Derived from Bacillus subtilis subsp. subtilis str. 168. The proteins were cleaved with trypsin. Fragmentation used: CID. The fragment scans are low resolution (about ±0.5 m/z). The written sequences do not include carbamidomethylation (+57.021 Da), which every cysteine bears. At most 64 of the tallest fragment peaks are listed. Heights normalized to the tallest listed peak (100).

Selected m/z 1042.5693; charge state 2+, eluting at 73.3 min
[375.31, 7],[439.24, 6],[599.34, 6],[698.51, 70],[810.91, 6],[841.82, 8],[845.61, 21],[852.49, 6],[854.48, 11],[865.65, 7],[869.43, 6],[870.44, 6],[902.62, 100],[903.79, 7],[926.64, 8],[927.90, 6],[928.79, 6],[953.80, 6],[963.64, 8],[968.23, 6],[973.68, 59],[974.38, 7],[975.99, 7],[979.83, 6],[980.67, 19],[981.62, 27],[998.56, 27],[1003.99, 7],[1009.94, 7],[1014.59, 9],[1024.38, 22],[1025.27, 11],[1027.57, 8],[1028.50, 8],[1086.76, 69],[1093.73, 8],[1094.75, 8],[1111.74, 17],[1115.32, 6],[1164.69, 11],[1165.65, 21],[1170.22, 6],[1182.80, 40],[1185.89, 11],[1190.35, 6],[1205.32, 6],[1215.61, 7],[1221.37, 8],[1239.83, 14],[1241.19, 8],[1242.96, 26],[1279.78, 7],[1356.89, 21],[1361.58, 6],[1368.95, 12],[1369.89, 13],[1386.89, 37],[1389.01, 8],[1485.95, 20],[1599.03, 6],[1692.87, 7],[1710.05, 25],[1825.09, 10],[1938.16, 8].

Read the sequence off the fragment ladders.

The precursor sits at m/z 1042.5693 with charge 2+, so the neutral mass is 2083.124 Da.

y series read C-terminus first; origin at water plus a proton (19.018):
y? 375.31: +356.29 = an open gap
y? 698.51: +323.20 = possibly C(+57.02) + Y, or H + W (order not shown)
y? 845.61: +147.10 = F
y? 902.62: +57.01 = G
y? 973.68: +71.06 = A
y? 1086.76: +113.08 = L/I
y? 1185.89: +99.13 = V
y? 1242.96: +57.07 = G
y? 1356.89: +113.93 = N
y? 1485.95: +129.06 = E
y? 1599.03: +113.08 = L/I
Between the last y ion and the whole peptide (MH+): 485.10 = an open gap

From the N-terminus, the b series, with one proton (1.007) as its origin:
b? 599.34: +598.33 = an open gap
b? 998.56: +399.22 = an open gap
b? 1111.74: +113.18 = L/I
b? 1182.80: +71.06 = A
b? 1239.83: +57.03 = G
b? 1386.89: +147.06 = F
b? 1710.05: +323.16 = possibly C(+57.02) + Y, or H + W (order not shown)
b? 1825.09: +115.04 = D
b? 1938.16: +113.07 = L/I
What remains between the final b ion and the whole peptide (MH+, less water)? 127.96 = K/Q

Together the steps give [485.10 Da]LENGVLAGF[323.16 Da]DL(K/Q), with each open stretch written as its mass. Mass does not tell L from I, so L stands for either.

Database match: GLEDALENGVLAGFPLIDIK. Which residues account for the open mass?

GLEDA accounts for the 485.10 gap (calc. 485.212).
PLI accounts for the 323.16 gap (calc. 323.221).
Peptide mass: 2083.120 Da (calculated).

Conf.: 0.99
Labelled peaks: y3+ 375.31, b6+ 599.34, y6+ 698.51, y7+ 845.61, y8+ 902.62, y8+ isotope 903.79, y9+ 973.68, b10-H2O+ 980.67, b10-NH3+ 981.62, b10+ 998.56, y10+ 1086.76, b11-H2O+ 1093.73, b11-NH3+ 1094.75, b11+ 1111.74, b12-H2O+ 1164.69, b12-NH3+ 1165.65, b12+ 1182.80, y11+ 1185.89, b13+ 1239.83, y12+ 1242.96, y13+ 1356.89, b14-NH3+ 1369.89, b14+ 1386.89, y14+ 1485.95, y15+ 1599.03, b17-NH3+ 1692.87, b17+ 1710.05, b18+ 1825.09, b19+ 1938.16